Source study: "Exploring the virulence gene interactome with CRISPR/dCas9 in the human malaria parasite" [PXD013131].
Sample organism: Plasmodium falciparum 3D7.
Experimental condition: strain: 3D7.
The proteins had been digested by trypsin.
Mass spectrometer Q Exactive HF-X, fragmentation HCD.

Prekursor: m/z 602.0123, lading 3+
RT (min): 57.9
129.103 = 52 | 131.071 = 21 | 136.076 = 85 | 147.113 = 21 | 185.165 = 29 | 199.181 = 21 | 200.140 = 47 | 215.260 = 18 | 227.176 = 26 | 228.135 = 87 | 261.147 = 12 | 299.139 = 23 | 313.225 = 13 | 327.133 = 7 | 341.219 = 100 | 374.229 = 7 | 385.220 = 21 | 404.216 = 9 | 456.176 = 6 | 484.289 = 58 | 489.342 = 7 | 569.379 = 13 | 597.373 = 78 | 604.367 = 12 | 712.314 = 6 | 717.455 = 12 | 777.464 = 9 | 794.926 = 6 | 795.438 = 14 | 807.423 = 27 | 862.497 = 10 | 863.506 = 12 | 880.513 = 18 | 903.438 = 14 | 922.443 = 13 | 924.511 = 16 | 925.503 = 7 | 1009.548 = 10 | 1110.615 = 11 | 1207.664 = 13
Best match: RIDVIPTEYIDTIKK [99%]
Theoretical neutral mass: 1803.0142 Da; Intensity explained: 46%; Cleavages seen: 10 of 14; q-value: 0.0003; From protein: FACT complex subunit (PF3D7_0517400, Q8I3T4); Location: 986-1000; Observed mass: 1803.015 Da
Peaks accounted for:
immonium Y: 136.076
b(5): 597.373
b(4): 484.289
y(1)-H2O: 129.103
y(1): 147.113
b(3): 385.220
y(7): 880.513
b(8): 924.511
a(5): 569.379
y(10): 1207.664
y(6): 717.455
y(5): 604.367
y(9): 1110.615
y(8): 1009.548
y(7)-H2O: 862.497
b(7)-H2O: 777.464
y(4): 489.342